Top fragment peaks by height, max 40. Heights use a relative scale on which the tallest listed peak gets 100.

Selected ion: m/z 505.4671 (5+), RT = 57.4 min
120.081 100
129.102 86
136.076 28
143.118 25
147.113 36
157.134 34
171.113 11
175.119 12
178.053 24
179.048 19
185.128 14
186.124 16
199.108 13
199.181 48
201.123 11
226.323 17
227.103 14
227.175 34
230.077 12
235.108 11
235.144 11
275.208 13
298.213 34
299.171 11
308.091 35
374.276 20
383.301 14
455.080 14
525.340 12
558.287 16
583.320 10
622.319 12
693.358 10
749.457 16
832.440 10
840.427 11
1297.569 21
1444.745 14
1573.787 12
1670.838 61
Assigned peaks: y1 +K at 147.113, y2 +K at 275.208, y3 +V at 374.276, y7 at 832.440, y12 at 1444.745, y13 +E at 1573.787, y14 +P at 1670.838, b2 +II at 227.175, b3 +A at 298.213, b5 +IN at 525.340, y1-H2O at 129.102, a2 at 199.181, internal-IA-CO at 157.134, internal-IA at 185.128, internal-PE-CO at 199.108, internal-PE at 227.103, internal-ND at 230.077, internal-AIN at 299.171, imm F at 120.081
Match: IIAINVNDPEAEKFHDIDDVKK
Chance of being right: 0.90
Mods: none | Formula: C112H179N29O37 | Theoretical neutral mass: 2522.3017 Da | Error: -1.0 ppm | Backbone bonds with an ion: 10 of 21 | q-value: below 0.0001 | Observed mass: 2522.299 Da | Residues whose order the peaks leave open: I4-N5, V6-D8, A11-H15, D16-D19

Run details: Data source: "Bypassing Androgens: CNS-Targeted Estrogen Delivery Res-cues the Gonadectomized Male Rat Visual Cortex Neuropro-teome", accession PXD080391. Sample origin: Rattus norvegicus. The peptides result from digestion with trypsin. Instrument | Orbitrap Exploris 480.